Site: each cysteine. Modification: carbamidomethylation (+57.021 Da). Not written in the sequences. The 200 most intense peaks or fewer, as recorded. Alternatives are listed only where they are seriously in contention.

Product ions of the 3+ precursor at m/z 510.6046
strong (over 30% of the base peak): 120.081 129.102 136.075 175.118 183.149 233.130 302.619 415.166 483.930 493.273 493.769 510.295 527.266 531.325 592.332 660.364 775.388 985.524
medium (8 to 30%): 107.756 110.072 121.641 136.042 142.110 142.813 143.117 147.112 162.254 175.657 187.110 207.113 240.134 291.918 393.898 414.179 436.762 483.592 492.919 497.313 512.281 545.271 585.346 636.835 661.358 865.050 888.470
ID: QGVM(ox)IPLDEVREK
Chance of being right: 0.99
Modified residues: oxidation on M4 | Chemical formula: C65H112N18O22S | Mass error: +0.0 ppm | Matched intensity: 33% | Backbone bonds with an ion: 6 of 12 | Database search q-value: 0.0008 | Protein: Probable threonine--tRNA ligase, cytoplasmic (ASPBRDRAFT_171794, A0A1L9USN9) | Residues: 693-705 | Organism: Aspergillus brasiliensis | Measured neutral mass: 1528.792 Da | Order not shown by the fragments: Q1-I5, V10-E12
Peaks accounted for:
129.102 → y1-18
147.112 → y1
414.179 → b4-18
415.166 → b4-17
527.266 → b5-18
531.325 → y4
545.271 → b5
660.364 → y5
775.388 → y6
888.470 → y7
985.524 → y8

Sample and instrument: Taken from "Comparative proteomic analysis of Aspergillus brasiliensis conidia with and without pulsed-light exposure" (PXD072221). Biological source: Aspergillus brasiliensis CBS 101740. Digested with trypsin. Data acquired on Q Exactive HF.